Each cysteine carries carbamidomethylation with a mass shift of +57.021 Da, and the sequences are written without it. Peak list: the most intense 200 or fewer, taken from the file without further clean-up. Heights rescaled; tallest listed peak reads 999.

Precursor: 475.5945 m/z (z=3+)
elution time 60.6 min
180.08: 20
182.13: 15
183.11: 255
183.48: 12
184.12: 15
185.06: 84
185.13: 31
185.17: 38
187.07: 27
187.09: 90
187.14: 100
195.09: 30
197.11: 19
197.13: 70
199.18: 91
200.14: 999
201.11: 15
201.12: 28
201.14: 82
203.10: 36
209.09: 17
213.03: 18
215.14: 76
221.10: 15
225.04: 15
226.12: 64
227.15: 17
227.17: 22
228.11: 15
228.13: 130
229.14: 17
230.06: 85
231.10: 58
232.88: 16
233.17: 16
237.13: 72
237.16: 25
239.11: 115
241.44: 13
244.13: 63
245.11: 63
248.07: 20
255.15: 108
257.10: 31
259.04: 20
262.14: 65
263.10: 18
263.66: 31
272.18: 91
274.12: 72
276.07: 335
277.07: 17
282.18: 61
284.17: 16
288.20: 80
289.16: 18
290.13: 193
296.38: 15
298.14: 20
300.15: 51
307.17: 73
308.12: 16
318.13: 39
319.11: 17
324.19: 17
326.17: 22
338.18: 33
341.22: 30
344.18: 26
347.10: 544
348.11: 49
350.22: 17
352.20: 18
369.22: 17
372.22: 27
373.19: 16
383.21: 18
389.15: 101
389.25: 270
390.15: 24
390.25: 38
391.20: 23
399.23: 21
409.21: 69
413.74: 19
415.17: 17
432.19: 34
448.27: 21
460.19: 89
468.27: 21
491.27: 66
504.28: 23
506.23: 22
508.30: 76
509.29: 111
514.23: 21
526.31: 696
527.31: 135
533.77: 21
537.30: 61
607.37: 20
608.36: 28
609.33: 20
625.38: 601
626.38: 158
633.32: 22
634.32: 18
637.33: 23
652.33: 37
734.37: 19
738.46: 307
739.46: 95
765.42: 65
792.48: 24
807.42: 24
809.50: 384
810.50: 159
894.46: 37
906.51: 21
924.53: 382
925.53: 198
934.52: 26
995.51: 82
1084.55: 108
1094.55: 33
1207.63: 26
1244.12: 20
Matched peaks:
- 185.13: int(AL)
- 187.07: int(DA)
- 187.14: int(TL-CO)
- 197.13: int(TL-H2O)
- 199.18: int(LL-CO)
- 200.14: a2
- 201.14: a2 iso1
- 215.14: int(TL)
- 221.10: int(HT-H2O)
- 227.17: int(LL)
- 228.13: b2
- 229.14: b2 iso1
- 237.13: int(VH)
- 239.11: int(HT)
- 248.07: int(CD-CO)
- 263.66: y4(2+)
- 274.12: int(LC)
- 276.07: int(CD)
- 277.07: int(CD) iso1
- 288.20: y2
- 324.19: b3-NH3
- 338.18: int(VHT)
- 341.22: b3
- 347.10: int(CDA)
- 348.11: int(CDA) iso1
- 350.22: int(LVH)
- 352.20: int(HTL)
- 389.15: int(LCD)
- 389.25: y3
- 390.15: int(LCD) iso1
- 390.25: y3 iso1
- 460.19: int(LCDA)
- 508.30: y4-H2O
- 509.29: y4-NH3
- 526.31: y4
- 527.31: y4 iso1
- 533.77: y9-H2O(2+)
- 607.37: y5-H2O
- 608.36: y5-NH3
- 625.38: y5
- 626.38: y5 iso1
- 738.46: y6
- 739.46: y6 iso1
- 792.48: y7-NH3
- 809.50: y7
- 810.50: y7 iso1
- 906.51: y8-H2O
- 924.53: y8
- 925.53: y8 iso1
- 1084.55: y9
Best hit: NLLCDALVHTLR
Posterior probability: 99%
Molecular formula: C61H105N19O18S
Calculated monoisotopic mass: 1423.7606 Da
Species: Leishmania mexicana
Residues the ladder does not order: N1-L2, L11-R12

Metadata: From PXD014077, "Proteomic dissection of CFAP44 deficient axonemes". The sample analysed here came from Leishmania mexicana MHOM/GT/2001/U1103. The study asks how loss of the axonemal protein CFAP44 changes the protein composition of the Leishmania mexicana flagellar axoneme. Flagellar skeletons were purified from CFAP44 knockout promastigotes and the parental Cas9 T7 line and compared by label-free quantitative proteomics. Recorded for this sample: strain: MHOM/GT/2001/U1103 Cas9 T7; material: flagellar skeletons (axonemes) of promastigotes; genotype: parental (Cas9 T7); extract: detergent- and salt-insoluble flagellar skeleton fraction. Cleaved with trypsin. Fragmentation: HCD; instrument: Q Exactive.